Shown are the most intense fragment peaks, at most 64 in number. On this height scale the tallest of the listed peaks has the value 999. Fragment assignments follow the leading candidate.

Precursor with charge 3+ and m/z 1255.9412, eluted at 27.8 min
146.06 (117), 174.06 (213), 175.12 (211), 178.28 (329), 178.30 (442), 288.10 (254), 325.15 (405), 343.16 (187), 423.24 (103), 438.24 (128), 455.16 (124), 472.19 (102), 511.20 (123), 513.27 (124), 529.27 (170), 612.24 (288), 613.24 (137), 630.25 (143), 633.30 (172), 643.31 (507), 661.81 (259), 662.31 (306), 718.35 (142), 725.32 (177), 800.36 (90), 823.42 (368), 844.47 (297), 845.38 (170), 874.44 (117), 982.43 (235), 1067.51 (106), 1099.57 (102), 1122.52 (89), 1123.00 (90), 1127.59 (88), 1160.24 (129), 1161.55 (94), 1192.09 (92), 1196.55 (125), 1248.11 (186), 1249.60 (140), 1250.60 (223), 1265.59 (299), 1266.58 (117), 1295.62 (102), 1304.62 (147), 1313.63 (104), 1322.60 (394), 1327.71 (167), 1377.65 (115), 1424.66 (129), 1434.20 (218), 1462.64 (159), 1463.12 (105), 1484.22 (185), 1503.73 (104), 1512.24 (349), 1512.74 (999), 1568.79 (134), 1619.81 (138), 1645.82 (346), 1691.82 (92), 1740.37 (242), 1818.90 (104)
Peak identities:
175.12,y1
529.27,y4
643.31,y5
845.38,y7
982.43,y8
1265.59,y11
633.30,y11^2
1322.60,y12
661.81,y12^2
718.35,y13^2
1645.82,y15
823.42,y15^2
1192.09,y22^2
1377.65,y25^2
1434.20,y26^2
1512.24,y28^2
1568.79,y29^2
1160.24,y33^3
174.06,b1
288.10,b2
472.19,b4
630.25,b6
800.36,b8
1503.73,y28-17^2
455.16,b4-17
511.20,b5-18
612.24,b6-18
725.32,b7-18
146.06,a1
343.16,internal PSGT
423.24,internal HLAT
513.27,internal PSGTIG
662.31,y12^2+i
1512.74,y28^2+i
Best candidate: [Acetyl]-MNPSGTIGVLEQNGEEHLATPILGPSVHSDNPQER - 0.99
Modifications: acetylation on the N-terminus
Chemical formula: C159H253N47O57S
Precursor error: -1.2 ppm
Intensity explained: 61%
Bonds covered: 18 of 34
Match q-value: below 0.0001
Protein: Dynein regulatory complex protein 1 (Drc1, Q3USS3)
Species: Mus musculus
Residues the ladder does not order: P3-S4, G5-T6, E11-N13, G14-T20, P21-I22, P25-V27, S29-D30, P32-E34

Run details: The sample was prepared from Mus musculus. Experimental condition: material: chromatoid body from testis; genotype: control (Smg6 floxed, Ngn3-Cre negative); extract: DDX4 immunoprecipitation (chromatoid body isolation). Proteins were proteolysed with trypsin. Acquisition details: instrument LTQ Orbitrap Elite, fragmentation HCD.